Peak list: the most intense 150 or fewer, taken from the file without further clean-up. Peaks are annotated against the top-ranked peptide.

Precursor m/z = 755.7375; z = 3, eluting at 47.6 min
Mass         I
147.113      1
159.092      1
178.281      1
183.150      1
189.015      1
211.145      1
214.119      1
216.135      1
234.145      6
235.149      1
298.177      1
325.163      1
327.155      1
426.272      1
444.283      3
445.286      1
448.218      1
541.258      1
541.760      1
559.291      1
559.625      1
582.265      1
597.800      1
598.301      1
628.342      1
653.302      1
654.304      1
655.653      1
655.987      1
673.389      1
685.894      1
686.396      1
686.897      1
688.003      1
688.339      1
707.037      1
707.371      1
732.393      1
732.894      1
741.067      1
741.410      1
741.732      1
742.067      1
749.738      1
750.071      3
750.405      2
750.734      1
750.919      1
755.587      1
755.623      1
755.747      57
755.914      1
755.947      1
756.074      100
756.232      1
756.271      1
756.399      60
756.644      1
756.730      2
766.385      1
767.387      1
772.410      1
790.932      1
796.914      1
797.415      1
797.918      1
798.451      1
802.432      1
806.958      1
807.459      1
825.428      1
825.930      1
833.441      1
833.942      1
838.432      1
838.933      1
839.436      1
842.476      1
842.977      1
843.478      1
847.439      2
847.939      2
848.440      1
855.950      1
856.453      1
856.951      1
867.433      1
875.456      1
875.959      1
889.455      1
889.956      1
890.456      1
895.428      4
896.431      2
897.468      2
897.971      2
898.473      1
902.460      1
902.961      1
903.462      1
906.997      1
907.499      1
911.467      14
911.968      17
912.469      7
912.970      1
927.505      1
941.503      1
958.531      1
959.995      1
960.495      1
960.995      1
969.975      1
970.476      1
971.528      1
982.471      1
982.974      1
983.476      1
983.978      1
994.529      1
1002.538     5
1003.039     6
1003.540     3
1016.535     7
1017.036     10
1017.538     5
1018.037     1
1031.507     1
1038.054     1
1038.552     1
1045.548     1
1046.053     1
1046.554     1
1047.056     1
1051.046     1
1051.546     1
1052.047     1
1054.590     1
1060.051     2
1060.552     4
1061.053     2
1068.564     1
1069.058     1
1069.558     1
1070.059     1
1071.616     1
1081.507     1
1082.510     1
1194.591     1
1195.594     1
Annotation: 147.113 -> y1 +K, 234.145 -> y2 +S, 444.283 -> y4 +PI, 673.389 -> y6 +TQ, 802.432 -> y7 +E, 958.531 -> y8 +R, 1071.616 -> y9 +I, 685.894 -> y11++ +WL, 806.958 -> y13++ +LE, 842.476 -> y14++ +A, 906.997 -> y15++ +E, 325.163 -> b3 +(pyro)-QGR, 582.265 -> b5 +QE, 653.302 -> b6 +A, 327.155 -> b6++, 766.385 -> b7 +L, 895.428 -> b8 +E, 448.218 -> b8++, 1081.507 -> b9 +W, 541.258 -> b9++, 1194.591 -> b10 +L, 597.800 -> b10++, 732.393 -> b12++ +IR, 796.914 -> b13++ +E, 847.439 -> b14++ +T, 911.467 -> b15++ +Q, 959.995 -> b16++ +P, 1016.535 -> b17++ +I, 1060.051 -> b18++ +S, 216.135 -> y2-H2O, 426.272 -> y4-H2O, 941.503 -> y8-NH3, 1054.590 -> y9-NH3, 741.410 -> y12-H2O++, 798.451 -> y13-NH3++, 838.432 -> b14-H2O++, 902.460 -> b15-H2O++, 902.961 -> b15-NH3++, 1051.046 -> b18-H2O++, 867.433 -> a8, 749.738 -> p-H2O+++, 750.071 -> p-NH3+++, 183.150 -> int(PI-CO), 211.145 -> int(PI), 298.177 -> int(PIS), 159.092 -> imm. W, 235.149 -> y2 isotope, 445.286 -> y4 isotope, 541.760 -> b9++ isotope, 598.301 -> b10++ isotope, 654.304 -> b6 isotope, 686.396 -> y11++ isotope, 686.897 -> y11++ 2nd isotope, 732.894 -> b12++ isotope, 750.405 -> p-NH3+++ isotope, 750.734 -> p-NH3+++ 2nd isotope, 767.387 -> b7 isotope, 797.415 -> b13++ isotope, 797.918 -> b13++ 2nd isotope, 807.459 -> y13++ isotope, 838.933 -> b14-H2O++ isotope, 839.436 -> b14-H2O++ 2nd isotope, 842.977 -> y14++ isotope, 843.478 -> y14++ 2nd isotope, 847.939 -> b14++ isotope, 848.440 -> b14++ 2nd isotope, 896.431 -> b8 isotope, 903.462 -> b15-NH3++ isotope, 907.499 -> y15++ isotope, 911.968 -> b15++ isotope, 912.469 -> b15++ 2nd isotope, 912.970 -> b15++ 3rd isotope, 960.495 -> b16++ isotope, 960.995 -> b16++ 2nd isotope, 1017.036 -> b17++ isotope, 1017.538 -> b17++ 2nd isotope, 1018.037 -> b17++ 3rd isotope, 1051.546 -> b18-H2O++ isotope, 1052.047 -> b18-H2O++ 2nd isotope, 1060.552 -> b18++ isotope, 1061.053 -> b18++ 2nd isotope, 1082.510 -> b9 isotope, 1195.594 -> b10 isotope
Proposed peptides:
- (pyro)-QGRQEALEWLIRETQPISK (0.99)
Modified residues: cyclisation to pyroglutamate on the N-terminus
Molecular formula: C100H161N29O31
Share of listed intensity explained: 33%
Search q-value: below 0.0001
Source protein: Xaa-Pro aminopeptidase 1 (XPNPEP1, Q9NQW7)
Location: 603-621
Species: Homo sapiens
Measured neutral mass: 2264.191 Da
Order taken from the database: Q1-R3

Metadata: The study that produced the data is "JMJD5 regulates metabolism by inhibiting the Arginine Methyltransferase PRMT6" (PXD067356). Organisms in this study: Homo sapiens and Mus musculus. PAC digest on HILIC beads (KingFisher) with trypsin; nanoLC on 25 cm Aurora C18 column, 70 min gradient; Orbitrap Fusion Lumos, DIA mode (45 windows). Conditions of this sample: genotype: JMJD5 catalytically dead mutant. The proteins were cleaved with trypsin. MS2 spectra: HCD, acquired on Orbitrap Fusion Lumos.